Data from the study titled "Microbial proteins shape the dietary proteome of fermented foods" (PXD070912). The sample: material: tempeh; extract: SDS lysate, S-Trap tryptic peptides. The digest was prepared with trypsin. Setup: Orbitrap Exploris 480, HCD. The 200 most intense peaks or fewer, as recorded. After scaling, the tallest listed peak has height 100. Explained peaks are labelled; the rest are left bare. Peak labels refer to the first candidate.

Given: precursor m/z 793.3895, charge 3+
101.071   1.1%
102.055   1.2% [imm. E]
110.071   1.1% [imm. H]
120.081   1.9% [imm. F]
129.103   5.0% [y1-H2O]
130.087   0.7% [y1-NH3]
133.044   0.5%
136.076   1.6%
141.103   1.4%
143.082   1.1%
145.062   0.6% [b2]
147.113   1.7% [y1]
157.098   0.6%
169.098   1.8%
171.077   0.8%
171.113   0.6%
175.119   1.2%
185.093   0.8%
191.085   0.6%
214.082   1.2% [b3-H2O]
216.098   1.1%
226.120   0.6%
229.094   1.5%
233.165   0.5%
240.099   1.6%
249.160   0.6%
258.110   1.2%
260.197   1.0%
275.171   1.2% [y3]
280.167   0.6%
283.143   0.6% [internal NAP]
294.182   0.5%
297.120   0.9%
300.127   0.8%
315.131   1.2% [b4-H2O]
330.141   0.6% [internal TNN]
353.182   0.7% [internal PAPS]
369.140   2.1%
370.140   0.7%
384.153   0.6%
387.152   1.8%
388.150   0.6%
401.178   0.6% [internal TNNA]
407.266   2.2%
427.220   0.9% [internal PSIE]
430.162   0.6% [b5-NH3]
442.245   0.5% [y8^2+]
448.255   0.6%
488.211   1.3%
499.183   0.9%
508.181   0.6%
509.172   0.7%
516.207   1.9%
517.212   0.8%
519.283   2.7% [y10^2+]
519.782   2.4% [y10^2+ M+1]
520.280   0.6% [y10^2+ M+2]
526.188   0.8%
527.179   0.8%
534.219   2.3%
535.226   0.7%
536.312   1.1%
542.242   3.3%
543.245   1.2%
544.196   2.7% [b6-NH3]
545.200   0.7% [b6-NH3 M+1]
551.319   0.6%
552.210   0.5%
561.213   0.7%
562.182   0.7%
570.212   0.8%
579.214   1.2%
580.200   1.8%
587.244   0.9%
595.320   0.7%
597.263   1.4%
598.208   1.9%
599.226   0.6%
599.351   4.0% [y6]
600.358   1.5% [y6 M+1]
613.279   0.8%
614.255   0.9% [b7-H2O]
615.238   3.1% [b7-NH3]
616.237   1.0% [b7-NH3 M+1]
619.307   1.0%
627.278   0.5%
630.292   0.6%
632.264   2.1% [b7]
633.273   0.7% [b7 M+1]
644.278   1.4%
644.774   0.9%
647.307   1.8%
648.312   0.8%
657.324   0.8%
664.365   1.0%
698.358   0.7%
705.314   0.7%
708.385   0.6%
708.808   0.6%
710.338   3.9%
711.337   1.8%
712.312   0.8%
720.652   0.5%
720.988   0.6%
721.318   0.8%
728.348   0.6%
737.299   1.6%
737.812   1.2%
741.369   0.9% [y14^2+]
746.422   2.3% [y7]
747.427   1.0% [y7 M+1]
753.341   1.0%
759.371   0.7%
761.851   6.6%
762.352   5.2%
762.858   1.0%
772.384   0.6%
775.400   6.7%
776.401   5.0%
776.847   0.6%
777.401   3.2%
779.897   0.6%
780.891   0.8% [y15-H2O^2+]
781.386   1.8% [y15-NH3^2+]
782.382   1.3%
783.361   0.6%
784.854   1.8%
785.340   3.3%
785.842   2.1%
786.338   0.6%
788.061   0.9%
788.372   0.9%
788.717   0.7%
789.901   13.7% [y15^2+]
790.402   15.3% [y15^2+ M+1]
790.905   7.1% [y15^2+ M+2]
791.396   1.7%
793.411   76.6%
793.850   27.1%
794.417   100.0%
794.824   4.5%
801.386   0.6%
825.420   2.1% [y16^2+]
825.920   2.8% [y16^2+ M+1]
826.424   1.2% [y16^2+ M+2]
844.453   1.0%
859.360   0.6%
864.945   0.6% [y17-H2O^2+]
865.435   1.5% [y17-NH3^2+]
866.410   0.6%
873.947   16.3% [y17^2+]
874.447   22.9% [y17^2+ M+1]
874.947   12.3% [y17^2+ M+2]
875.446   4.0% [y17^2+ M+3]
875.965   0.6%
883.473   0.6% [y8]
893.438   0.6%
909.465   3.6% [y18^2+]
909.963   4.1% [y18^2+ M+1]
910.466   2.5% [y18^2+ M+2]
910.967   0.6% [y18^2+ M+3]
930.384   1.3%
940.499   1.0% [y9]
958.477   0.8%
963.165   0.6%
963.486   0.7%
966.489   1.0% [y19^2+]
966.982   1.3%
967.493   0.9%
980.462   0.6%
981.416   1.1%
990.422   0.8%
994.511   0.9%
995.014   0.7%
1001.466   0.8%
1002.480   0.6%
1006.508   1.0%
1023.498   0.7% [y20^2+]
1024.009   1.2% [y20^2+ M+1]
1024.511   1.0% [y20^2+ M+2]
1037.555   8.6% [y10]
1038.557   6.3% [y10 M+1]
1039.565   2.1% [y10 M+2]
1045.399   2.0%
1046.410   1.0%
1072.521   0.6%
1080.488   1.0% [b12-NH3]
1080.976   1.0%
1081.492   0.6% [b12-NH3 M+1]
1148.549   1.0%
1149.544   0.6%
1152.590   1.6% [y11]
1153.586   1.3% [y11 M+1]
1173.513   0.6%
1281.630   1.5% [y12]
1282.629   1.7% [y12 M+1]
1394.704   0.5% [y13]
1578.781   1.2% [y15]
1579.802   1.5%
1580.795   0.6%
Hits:
#1 GSSTNNAPAPSIEDPGHFPNLGAK (confident)
PTMs: none
Elemental formula: C102H156N30O36
Precursor mass error: +7.1 ppm
Bond coverage: 18 of 23
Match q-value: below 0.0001
Measured neutral mass: 2377.147 Da
Stretches of unproven order: G1-S2, S3-T4, P19-L21, G22-A23